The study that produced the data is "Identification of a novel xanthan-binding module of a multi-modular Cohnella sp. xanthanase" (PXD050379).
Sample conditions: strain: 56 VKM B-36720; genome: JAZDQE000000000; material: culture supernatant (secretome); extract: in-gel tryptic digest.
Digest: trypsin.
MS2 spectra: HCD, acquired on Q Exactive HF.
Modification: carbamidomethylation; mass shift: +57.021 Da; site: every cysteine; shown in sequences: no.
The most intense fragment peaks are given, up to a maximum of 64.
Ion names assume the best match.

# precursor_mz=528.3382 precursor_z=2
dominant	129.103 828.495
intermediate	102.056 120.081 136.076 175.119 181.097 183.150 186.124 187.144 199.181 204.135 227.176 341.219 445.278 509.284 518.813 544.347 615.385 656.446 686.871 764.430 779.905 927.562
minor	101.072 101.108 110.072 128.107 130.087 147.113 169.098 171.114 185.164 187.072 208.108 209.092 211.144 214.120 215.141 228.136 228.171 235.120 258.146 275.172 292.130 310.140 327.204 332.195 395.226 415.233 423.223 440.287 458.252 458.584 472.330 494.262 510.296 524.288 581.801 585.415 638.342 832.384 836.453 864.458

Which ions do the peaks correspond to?
175.119	y1+
472.330	y4+
585.415	y5+
656.446	y6+
828.495	y8+
927.562	y9+
228.171	b2+
211.144	b2-NH3+
101.108	a1+

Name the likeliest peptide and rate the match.
KVGDAIAILR
P(correct): 90%

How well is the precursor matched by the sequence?
That is an error of +11.3 ppm, since the calculated m/z is 528.3322.

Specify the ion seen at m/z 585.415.
Identity of m/z 585.415: y5+ - the last 5 residues (IAILR), charge 1+.